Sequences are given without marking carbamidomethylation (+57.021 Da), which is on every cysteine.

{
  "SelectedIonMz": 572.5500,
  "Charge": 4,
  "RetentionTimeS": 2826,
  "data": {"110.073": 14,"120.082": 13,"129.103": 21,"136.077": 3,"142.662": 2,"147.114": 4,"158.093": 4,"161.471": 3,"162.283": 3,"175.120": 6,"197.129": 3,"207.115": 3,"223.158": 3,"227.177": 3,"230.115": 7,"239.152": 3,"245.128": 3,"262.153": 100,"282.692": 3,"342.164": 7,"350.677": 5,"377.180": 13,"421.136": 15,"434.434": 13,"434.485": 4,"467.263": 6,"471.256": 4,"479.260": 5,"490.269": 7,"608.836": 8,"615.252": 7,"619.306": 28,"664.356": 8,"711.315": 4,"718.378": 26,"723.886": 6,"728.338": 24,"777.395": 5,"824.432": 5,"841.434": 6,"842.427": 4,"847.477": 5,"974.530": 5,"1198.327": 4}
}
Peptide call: SFHNELLTQ(deam)LEQKVELDSR - fairly high, 95%
Elemental formula: C99H159N27O35; Theoretical neutral mass: 2286.1492 Da; Explained intensity: 69%; Bonds covered: 11 of 18; Source protein: BAR/IMD domain-containing adapter protein 2 (BAIAP2, Q9UQB8); Protein's organism: Homo sapiens; Order not fixed by the main ion series: S1-E5, T8-Q9, L10-E11, Q12-K13
Matched peaks: 262.153 (y2) | 619.306 (y5) | 718.378 (y6) | 728.338 (b6) | 110.073 (imm H) | 120.082 (imm F) | 377.180 (y3) | 608.836 (y10^2) | 664.356 (y11-H2O^2) | 490.269 (y4) | 615.252 (b5) | 723.886 (y12^2) | 841.434 (b7) | 175.120 (y1) | 479.260 (y8-NH3^2) | 974.530 (y8) | 158.093 (y1-NH3) | 711.315 (b6-NH3) | 227.177 (internal LL) | 245.128 (y2-NH3) | 207.115 (a2)

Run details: Taxon: Homo sapiens. The proteins underwent trypsin digestion. Acquired with HCD fragmentation.